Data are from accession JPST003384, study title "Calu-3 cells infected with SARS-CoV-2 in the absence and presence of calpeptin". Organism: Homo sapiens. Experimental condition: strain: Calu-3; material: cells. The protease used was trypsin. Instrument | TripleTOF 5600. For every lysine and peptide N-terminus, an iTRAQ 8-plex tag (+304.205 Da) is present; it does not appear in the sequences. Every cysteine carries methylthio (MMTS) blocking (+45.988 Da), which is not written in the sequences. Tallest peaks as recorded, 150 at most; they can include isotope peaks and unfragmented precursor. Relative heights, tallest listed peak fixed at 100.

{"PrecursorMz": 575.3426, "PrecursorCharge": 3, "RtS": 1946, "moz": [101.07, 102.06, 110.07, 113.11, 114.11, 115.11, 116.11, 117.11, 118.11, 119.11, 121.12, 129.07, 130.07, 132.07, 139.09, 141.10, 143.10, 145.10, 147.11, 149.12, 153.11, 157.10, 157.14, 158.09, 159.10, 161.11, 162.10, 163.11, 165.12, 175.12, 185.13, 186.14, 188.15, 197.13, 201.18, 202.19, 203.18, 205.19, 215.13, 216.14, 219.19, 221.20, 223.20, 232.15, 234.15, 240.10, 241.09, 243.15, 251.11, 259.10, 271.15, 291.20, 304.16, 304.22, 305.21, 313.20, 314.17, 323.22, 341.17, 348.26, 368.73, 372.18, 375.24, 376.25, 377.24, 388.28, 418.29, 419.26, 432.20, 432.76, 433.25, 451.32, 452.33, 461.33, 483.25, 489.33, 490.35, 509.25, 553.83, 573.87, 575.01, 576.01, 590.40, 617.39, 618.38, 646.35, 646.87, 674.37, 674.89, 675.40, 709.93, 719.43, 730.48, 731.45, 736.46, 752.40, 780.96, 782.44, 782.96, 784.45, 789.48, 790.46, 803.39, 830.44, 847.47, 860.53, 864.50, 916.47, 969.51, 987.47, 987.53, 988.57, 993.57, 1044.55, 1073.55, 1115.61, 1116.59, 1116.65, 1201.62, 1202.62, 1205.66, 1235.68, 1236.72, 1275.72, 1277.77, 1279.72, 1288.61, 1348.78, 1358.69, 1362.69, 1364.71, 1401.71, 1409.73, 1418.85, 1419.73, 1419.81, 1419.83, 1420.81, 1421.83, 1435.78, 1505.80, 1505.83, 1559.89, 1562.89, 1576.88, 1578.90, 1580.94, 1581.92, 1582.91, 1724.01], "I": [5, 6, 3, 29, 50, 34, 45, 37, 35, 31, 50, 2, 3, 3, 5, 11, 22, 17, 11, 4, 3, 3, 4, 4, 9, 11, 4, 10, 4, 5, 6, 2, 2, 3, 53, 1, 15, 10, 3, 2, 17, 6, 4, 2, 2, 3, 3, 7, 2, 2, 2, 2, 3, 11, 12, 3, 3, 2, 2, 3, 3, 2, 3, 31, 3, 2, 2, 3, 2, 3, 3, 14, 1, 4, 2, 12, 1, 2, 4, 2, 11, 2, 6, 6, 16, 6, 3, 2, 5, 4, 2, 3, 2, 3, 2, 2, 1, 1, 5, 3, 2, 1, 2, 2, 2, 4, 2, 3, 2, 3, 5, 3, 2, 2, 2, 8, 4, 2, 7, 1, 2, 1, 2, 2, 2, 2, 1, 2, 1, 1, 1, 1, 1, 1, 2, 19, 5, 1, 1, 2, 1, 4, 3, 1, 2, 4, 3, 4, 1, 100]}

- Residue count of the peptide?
  9 residues long.

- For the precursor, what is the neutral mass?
  M = (m/z − 1.00728) × 3 = 1723.006 Da.

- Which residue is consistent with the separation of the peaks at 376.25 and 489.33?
  The residue matching the gap of 113.08 is leucine or isoleucine (L/I), residue mass 113.08.

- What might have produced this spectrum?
  ALELEQERK
Confidence: 99%

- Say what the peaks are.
  451.32  y1 +K
736.46  y3 +ER
368.73  y3++
864.50  y4 +Q
432.76  y4++
993.57  y5 +E
553.83  y6++ +L
1235.68  y7 +E
1348.78  y8 +L
674.89  y8++
376.25  b1 +A
489.33  b2 +L
618.38  b3 +E
731.45  b4 +L
988.57  b6 +EQ
590.40  y2-NH3
719.43  y3-NH3
348.26  a1
461.33  a2
1724.01  precursor
101.07  imm Q
305.21  whole tag
113.11  reporter ion
114.11  reporter ion
115.11  reporter ion
116.11  reporter ion
117.11  reporter ion
118.11  reporter ion
119.11  reporter ion
121.12  reporter ion

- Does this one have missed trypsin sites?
  After R8; 1 in total.

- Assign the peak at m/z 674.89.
  The m/z 674.89 peak is y8++, meaning the last 8 residues (LELEQERK), charge 2+.

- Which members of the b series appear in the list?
  b1, b2, b3, b4 and b6.

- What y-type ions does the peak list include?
  y1, y3, y4, y5, y6, y7 and y8.